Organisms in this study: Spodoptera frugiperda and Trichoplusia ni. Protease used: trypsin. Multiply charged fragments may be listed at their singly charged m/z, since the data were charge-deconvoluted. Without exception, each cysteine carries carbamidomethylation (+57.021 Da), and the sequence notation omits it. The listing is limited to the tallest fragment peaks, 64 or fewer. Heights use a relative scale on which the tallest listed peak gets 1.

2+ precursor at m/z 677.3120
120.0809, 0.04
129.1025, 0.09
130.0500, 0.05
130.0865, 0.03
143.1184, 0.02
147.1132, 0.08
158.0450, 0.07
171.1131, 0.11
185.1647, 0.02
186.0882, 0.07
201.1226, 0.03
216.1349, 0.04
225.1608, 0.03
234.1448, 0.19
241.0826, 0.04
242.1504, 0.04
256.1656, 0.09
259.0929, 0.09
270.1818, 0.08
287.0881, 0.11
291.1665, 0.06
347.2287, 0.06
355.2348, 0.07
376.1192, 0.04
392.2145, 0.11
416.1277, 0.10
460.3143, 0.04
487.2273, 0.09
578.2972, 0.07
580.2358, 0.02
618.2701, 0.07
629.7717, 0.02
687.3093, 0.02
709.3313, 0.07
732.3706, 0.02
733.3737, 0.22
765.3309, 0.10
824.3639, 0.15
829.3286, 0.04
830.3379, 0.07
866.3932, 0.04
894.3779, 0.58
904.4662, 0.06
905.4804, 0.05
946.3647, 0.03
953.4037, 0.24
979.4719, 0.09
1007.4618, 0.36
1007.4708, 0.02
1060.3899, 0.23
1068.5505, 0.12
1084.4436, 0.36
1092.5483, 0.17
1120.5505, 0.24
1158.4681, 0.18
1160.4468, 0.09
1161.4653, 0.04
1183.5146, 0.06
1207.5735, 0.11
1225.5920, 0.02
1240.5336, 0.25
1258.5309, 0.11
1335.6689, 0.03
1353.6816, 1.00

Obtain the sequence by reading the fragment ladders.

The neutral mass of the precursor (m/z 677.3120, 2+) is 1352.609 Da.

y series, read from the C-terminus, beginning at water plus a proton (19.018):
y1 147.1132: +128.0954 = K
y3 291.1665: +144.0533 = a gap that may be G + S (this step gives no order)
y4 392.2145: +101.0480 = T
y5 578.2972: +186.0827 = W
y6 709.3313: +131.0341 = M
y7 824.3639: +115.0326 = D
y8 953.4037: +129.0398 = E
y9 1084.4436: +131.0399 = M
y10 1183.5146: +99.0710 = V
y11 1240.5336: +57.0190 = G
Delta (MH+ - last y): 113.08 = L/I

Reading from the N-terminal end, the b series starts at a proton (1.007):
b2 171.1131: +170.1058 = a gap that may be A + V, or G + L/I (this step gives no order)
b3 270.1818: +99.0687 = V

So far the sequence reads LGVMEDMWT[gap 144.0533]K, with masses in place of the unread parts. Mass does not tell L from I, so L stands for either.

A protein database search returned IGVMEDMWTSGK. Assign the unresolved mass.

SG accounts for the 144.0533 gap (calc. 144.053).
The whole peptide comes to 1352.610 Da, against 1352.609 measured.

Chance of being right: 98%
Fragment assignments: 147.1132 (y_1); 291.1665 (y_3); 392.2145 (y_4); 578.2972 (y_5); 709.3313 (y_6); 824.3639 (y_7); 953.4037 (y_8); 1084.4436 (y_9); 1183.5146 (y_10); 1240.5336 (y_11); 171.1131 (b_2); 270.1818 (b_3); 129.1025 (y_1-H2O); 130.0865 (y_1-NH3); 143.1184 (a_2); 376.1192 (internal MED)